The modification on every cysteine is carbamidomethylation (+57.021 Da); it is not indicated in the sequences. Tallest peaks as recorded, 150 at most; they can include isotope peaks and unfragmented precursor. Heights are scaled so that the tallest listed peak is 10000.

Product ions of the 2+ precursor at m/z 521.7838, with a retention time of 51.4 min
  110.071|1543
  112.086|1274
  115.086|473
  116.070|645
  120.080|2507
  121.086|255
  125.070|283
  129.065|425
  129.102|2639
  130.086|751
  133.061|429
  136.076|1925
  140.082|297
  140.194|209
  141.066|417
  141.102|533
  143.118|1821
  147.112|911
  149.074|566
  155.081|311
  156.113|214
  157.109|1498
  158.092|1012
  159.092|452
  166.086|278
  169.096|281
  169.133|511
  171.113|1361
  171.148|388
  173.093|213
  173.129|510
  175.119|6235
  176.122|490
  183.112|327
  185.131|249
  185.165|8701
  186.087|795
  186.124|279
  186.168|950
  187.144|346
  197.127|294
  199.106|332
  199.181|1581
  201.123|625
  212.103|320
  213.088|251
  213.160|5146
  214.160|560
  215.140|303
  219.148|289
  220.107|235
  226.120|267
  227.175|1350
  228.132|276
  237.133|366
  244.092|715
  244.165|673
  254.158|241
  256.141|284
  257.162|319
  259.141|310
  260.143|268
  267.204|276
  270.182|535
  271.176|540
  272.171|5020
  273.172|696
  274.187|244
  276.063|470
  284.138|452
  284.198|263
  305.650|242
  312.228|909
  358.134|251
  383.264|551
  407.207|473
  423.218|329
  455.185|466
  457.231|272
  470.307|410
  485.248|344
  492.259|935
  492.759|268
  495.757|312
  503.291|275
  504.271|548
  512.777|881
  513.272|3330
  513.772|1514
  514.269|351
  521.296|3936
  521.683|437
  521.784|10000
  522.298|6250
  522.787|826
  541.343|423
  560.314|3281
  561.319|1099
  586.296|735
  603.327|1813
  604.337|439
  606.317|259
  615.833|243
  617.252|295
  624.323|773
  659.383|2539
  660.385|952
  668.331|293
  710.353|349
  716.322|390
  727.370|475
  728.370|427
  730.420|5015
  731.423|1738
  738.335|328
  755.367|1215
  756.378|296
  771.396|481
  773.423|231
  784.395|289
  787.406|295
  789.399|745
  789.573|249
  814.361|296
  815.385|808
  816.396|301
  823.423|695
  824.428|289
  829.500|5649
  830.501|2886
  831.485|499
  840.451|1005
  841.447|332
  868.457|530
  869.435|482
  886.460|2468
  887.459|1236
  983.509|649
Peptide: RPWPSMIR
Probability: 0.99
PTMs: none
Molecular formula: C47H75N15O10S
Mass error: -1.1 ppm
Organism: Cupriavidus metallidurans
Peak annotations:
- 112.086: R-NH3 immonium
- 157.109: y1-H2O
- 158.092: y1-NH3
- 159.092: W immonium
- 175.119: y1
- 176.122: y1+i
- 237.133: b2-NH3
- 254.158: b2
- 271.176: y2-NH3
- 423.218: b3-NH3
- 512.777: parent-H2O^2
- 513.272: parent-NH3^2
- 513.772: parent-NH3^2+i
- 514.269: parent-NH3^2+2i
- 521.784: parent^2
- 586.296: y5-NH3
- 603.327: y5
- 606.317: b5-H2O
- 624.323: b5
- 727.370: a6
- 728.370: a6+i
- 738.335: b6-NH3
- 755.367: b6
- 771.396: y6-H2O
- 789.399: y6
- 840.451: a7
- 841.447: a7+i
- 868.457: b7
- 869.435: y7-NH3
- 886.460: y7
- 887.459: y7+i
Probably mixed in: VIVAVGQTVR, charge 2, m/z 521.32; its peaks: b2 213.160, y2 274.187, b3 312.228, b4 383.264, y4 503.291, y5 560.314, y6 659.383, y7 730.420

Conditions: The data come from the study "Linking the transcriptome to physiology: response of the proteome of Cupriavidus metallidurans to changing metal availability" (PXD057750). Origin (species): Cupriavidus metallidurans CH34. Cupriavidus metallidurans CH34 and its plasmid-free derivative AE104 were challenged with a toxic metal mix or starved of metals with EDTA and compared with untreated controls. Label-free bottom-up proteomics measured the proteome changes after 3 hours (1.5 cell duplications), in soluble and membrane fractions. Recorded for this sample: medium: Tris-buffered mineral salt medium with sodium gluconate. For digestion, trypsin was used. For these measurements the instrument was Orbitrap Exploris 480 and fragmentation was done by HCD.